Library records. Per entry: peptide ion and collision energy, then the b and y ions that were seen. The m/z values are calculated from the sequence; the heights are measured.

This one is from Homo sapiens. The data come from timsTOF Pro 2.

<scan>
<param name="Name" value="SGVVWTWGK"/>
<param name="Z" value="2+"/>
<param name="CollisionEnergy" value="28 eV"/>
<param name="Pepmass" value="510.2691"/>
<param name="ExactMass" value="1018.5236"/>
<mz_values>204.1343 244.1292 343.1976 390.2136 491.2613 529.2769 630.3246 677.3406 776.4090 875.4774 932.4988</mz_values>
<intensity_values>4 11 18 14 61 13 15 100 38 9 7</intensity_values>
<annotation>"y2" "b3" "b4" "y3" "y4" "b5" "b6" "y5" "y6" "y7" "y8"</annotation>
</scan>

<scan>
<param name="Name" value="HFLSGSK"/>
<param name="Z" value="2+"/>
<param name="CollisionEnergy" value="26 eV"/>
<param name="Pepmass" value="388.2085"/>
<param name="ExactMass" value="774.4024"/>
<mz_values>285.1346 291.1663 378.1983 398.2187 485.2507 491.2824 542.2722 629.3042 638.3508</mz_values>
<intensity_values>52 53 100 26 26 68 47 65 48</intensity_values>
<annotation>"b2" "y3" "y4" "b3" "b4" "y5" "b5" "b6" "y6"</annotation>
</scan>

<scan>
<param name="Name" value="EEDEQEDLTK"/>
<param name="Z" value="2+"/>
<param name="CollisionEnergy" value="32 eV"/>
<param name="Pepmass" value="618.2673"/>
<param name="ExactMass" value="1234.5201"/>
<mz_values>248.1605 259.0925 361.2445 374.1194 476.2715 503.1620 605.3141 733.3727 862.4153 977.4422</mz_values>
<intensity_values>27 33 14 29 34 6 100 66 47 18</intensity_values>
<annotation>"y2" "b2" "y3" "b3" "y4" "b4" "y5" "y6" "y7" "y8"</annotation>
</scan>

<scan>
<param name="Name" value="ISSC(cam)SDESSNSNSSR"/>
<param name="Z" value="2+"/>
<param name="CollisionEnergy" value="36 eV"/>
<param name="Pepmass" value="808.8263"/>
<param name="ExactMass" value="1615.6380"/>
<mz_values>262.1510 288.1554 349.1830 448.1860 463.2259 535.2181 550.2579 650.2450 664.3009 751.3329 779.2876 838.3649 866.3196 953.3517 967.4075 1067.3947 1082.4344 1154.4266 1169.4666 1329.4972 1503.5612</mz_values>
<intensity_values>26 13 14 31 23 13 22 13 27 38 25 100 12 12 6 29 13 7 12 6 32</intensity_values>
<annotation>"y2" "b3" "y3" "b4" "y4" "b5" "y5" "b6" "y6" "y7" "b7" "y8" "b8" "b9" "y9" "b10" "y10" "b11" "y11" "y12" "y14"</annotation>
</scan>

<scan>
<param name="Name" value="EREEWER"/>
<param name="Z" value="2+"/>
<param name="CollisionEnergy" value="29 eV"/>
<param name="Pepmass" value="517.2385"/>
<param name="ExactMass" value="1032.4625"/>
<mz_values>286.1510 304.1616 415.1936 490.2408 544.2361 619.2834 730.3155 748.3260 859.3581</mz_values>
<intensity_values>100 44 69 81 94 15 87 66 16</intensity_values>
<annotation>"b2" "y2" "b3" "y3" "b4" "y4" "b5" "y5" "b6"</annotation>
</scan>